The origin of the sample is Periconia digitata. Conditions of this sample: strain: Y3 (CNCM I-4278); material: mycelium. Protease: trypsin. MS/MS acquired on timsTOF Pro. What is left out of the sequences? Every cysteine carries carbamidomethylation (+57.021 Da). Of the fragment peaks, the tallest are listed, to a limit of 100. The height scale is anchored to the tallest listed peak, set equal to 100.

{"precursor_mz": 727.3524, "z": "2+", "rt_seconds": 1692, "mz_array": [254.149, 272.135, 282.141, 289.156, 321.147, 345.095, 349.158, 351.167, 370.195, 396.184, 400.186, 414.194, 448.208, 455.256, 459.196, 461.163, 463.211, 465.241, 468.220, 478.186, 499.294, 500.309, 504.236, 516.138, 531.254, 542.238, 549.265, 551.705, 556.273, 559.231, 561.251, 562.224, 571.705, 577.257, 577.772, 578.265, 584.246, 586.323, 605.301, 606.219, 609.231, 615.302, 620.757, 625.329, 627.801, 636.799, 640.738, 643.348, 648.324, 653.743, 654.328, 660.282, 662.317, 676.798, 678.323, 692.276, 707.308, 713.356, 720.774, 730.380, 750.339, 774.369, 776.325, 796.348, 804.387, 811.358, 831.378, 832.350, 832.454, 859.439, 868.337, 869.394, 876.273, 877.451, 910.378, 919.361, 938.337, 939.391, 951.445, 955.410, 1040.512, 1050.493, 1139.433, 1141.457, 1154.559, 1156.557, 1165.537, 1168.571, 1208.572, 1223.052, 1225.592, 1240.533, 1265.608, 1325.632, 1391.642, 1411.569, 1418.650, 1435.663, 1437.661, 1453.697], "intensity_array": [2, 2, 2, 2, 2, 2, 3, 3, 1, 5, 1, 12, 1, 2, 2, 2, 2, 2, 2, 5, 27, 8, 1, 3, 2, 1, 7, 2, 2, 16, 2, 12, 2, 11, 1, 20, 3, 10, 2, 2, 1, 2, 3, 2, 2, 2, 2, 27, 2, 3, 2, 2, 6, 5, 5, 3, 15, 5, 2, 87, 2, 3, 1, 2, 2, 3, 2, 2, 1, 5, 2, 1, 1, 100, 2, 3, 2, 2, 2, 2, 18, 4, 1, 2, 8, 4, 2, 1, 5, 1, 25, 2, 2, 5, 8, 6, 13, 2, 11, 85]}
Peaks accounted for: {"y2": 289.156, "y4": 499.294, "y5": 586.323, "y6": 643.348, "y7": 730.380, "y8": 877.451, "y9": 1040.512, "y10": 1154.559, "y10^2": 577.772, "y11": 1225.592, "b4": 414.194, "b5": 577.257, "b7": 811.358, "b9": 955.410, "b11": 1165.537, "y2-NH3": 272.135, "y6-H2O": 625.329, "y7-NH3": 713.356, "y8-H2O": 859.439, "y11-NH3": 1208.572, "y12-NH3^2": 654.328, "b3-H2O": 282.141, "b4-H2O": 396.184, "b6-NH3": 707.308, "a5": 549.265, "precursor": 1453.697}
Candidate peptides:
1. EVANYFSGSPLNR - 0.99
Theoretical neutral mass: 1452.6997 Da | Precursor error: -6.5 ppm | Explained intensity: 66% | Species: Periconia digitata | Observed mass: 1452.690 Da | Order not shown by the fragments: E1-V2, P10-L11, N12-R13